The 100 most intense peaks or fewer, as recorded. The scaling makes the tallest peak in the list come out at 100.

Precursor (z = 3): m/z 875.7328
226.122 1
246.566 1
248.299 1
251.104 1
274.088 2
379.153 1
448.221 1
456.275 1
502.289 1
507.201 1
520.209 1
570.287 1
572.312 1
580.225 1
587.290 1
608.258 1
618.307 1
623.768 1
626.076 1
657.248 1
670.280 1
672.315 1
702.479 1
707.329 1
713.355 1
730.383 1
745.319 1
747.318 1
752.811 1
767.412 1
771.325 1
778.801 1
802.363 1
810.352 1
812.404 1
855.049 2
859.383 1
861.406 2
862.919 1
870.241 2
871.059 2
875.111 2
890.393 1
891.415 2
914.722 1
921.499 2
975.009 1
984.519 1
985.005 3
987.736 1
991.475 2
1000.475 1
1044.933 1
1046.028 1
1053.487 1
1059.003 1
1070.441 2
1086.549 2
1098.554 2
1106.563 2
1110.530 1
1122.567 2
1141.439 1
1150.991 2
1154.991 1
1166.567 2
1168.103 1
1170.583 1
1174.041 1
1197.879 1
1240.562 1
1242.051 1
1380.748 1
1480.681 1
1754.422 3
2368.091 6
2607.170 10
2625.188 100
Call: EEFTHTC[+57.0215]PEDKEIENTYANVAK (prob. 60%)
Precursor neutral mass: 2624.177 Da
Assignments:
ion	m/z
y5	502.289
b4	507.201
b6	745.319
y14 2+	812.404
y17 2+	991.475
y19 2+	1110.530
y10	1122.567
b19 2+	1154.991
precursor	2625.188

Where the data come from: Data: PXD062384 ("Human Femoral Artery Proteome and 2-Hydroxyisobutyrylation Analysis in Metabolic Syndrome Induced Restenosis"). Sample origin: Homo sapiens. Digestion: trypsin. Data were collected on timsTOF Pro. Multiply charged fragments may be listed at their singly charged m/z, since the data were charge-deconvoluted.